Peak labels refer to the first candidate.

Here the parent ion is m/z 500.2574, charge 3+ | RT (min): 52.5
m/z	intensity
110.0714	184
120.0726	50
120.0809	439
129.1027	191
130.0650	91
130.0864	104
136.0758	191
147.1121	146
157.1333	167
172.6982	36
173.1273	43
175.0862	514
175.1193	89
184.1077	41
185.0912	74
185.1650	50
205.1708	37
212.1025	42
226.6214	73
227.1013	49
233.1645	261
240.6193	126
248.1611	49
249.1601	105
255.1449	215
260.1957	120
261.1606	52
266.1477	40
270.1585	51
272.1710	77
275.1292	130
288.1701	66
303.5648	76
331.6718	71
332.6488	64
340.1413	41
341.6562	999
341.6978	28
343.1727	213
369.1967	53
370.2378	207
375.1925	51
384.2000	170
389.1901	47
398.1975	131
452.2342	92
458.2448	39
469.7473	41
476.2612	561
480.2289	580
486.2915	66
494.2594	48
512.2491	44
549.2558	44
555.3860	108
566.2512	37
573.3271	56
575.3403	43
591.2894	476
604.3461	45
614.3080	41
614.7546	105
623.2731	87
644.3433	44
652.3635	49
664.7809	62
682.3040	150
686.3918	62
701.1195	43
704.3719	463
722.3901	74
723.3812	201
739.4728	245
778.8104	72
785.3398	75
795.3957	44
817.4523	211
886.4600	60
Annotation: [(110.0714, "immonium H"), (120.0809, "immonium F"), (175.1193, "y1"), (240.6193, "b4++"), (255.1449, "y2-NH3"), (272.1710, "y2"), (332.6488, "b5-H2O++"), (340.1413, "internal HW[Oxidation]"), (341.6562, "b5++"), (343.1727, "b3"), (389.1901, "b6-H2O++"), (398.1975, "b6++"), (452.2342, "a4"), (476.2612, "y4"), (480.2289, "b4"), (494.2594, "parent-H2O+++"), (512.2491, "b8++"), (591.2894, "y5"), (682.3040, "b5"), (704.3719, "y6"), (795.3957, "b6"), (817.4523, "y7")]
ID: RGEHW[Oxidation]LLDGFPR
Assignment confidence: 0.90
Monoisotopic mass: 1497.7477 Da
Precursor mass error: +1.8 ppm
Explained intensity: 51%
From protein: Adenylate kinase 4, mitochondrial (AK4, Q0VCP1)
Species: Bos taurus

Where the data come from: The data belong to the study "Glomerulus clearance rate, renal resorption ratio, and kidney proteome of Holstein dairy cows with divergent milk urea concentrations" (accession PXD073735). organism=Bos taurus. The sample: strain: German Holstein; material: kidney cortex and medulla; medium: total mixed ration, 15% crude protein. The protein sample was treated with trypsin for digestion. The instrument was Q Exactive HF.